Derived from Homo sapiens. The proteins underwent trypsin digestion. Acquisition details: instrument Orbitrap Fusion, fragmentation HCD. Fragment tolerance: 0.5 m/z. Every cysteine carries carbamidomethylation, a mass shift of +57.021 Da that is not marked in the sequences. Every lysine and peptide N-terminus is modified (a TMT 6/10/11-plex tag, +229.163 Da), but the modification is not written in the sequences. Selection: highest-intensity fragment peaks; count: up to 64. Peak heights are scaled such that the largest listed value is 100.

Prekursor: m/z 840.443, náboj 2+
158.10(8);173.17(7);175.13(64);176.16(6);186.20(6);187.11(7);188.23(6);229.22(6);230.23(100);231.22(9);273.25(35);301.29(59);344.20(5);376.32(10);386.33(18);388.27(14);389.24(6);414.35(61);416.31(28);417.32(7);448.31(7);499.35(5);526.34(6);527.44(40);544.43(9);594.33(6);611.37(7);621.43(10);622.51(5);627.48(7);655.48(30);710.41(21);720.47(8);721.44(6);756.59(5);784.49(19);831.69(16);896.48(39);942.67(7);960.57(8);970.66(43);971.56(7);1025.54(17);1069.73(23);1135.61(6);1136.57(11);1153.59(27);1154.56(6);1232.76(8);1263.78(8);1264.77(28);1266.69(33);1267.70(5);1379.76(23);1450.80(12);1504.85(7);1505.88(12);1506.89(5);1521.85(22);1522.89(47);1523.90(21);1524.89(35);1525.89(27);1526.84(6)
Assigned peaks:
| m/z | ion |
|---|---|
| 175.13 | y1+ +R |
| 448.31 | y4+ +SAD |
| 611.37 | y5+ +Y |
| 710.41 | y6+ +V |
| 896.48 | y8+ +GE |
| 1025.54 | y9+ +E |
| 1153.59 | y10+ +Q |
| 1266.69 | y11+ +L |
| 1379.76 | y12+ +L |
| 301.29 | b1+ +A |
| 414.35 | b2+ +L |
| 527.44 | b3+ +L |
| 655.48 | b4+ +Q |
| 784.49 | b5+ +E |
| 970.66 | b7+ +GE |
| 1069.73 | b8+ +V |
| 1232.76 | b9+ +Y |
| 1505.88 | b12+ +SAD |
| 158.10 | y1-NH3+ |
| 344.20 | y3-NH3+ |
| 594.33 | y5-NH3+ |
| 1135.61 | y10-H2O+ |
| 1136.57 | y10-NH3+ |
| 273.25 | a1+ |
| 386.33 | a2+ |
| 499.35 | a3+ |
| 627.48 | a4+ |
| 756.59 | a5+ |
| 942.67 | a7+ |
| 831.69 | precursor-H2O++ |
| 971.56 | b7+ iso1 |
| 1154.56 | y10+ iso1 |
| 1267.70 | y11+ iso1 |
| 1506.89 | b12+ iso1 |
Proposed sequence: ALLQEGEVYSADR (0.99)
Intensity explained: 59% | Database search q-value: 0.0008 | Peptide ends: one end was not made by the enzyme